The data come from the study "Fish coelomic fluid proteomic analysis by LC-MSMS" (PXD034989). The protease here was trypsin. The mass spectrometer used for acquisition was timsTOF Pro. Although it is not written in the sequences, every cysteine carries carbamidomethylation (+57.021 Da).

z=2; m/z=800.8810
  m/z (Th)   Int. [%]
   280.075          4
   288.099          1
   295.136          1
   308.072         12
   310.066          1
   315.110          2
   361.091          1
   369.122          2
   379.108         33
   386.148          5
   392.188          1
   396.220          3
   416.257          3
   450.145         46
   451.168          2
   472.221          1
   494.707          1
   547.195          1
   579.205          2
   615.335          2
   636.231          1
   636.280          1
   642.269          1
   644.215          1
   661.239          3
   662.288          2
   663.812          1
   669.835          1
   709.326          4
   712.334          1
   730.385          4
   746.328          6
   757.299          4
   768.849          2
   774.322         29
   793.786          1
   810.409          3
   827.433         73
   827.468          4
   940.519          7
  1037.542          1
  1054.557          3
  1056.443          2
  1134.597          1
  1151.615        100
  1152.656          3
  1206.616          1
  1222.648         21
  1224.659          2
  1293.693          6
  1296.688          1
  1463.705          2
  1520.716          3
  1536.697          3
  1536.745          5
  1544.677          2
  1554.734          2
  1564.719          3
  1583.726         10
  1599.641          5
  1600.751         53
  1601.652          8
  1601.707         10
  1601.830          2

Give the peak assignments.
* 1151.615 = y10
* 827.433 = y7
* 1600.751 = prec
* 450.145 = b4
* 379.108 = b3
* 774.322 = b7
* 1222.648 = y11
* 308.072 = b2
* 940.519 = y8
* 746.328 = a7
* 1293.693 = y12
* 386.148 = b4-CH4SO
* 757.299 = b7-NH3
* 280.075 = a2
* 730.385 = y6
* 810.409 = y7-NH3
* 661.239 = b6
* 1054.557 = y9
* 416.257 = y3
* 396.220 = internal APNI
* 1056.443 = b10
* 315.110 = b3-CH4SO
* 1134.597 = y10-NH3
* 547.195 = b5
* 644.215 = b6-NH3
* 1037.542 = y9-NH3

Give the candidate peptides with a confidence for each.
M(+15.99)CAAPNIPNAEIQR, probability 0.99

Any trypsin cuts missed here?
The peptide contains none.

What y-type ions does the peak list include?
y3, y6, y7, y8, y9, y10, y11 and y12.

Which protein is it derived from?
Complement factor H like 1 (A0A8C1M306, Cyprinus carpio), residues 441 to 454 (other genes whose proteins hold it: 9).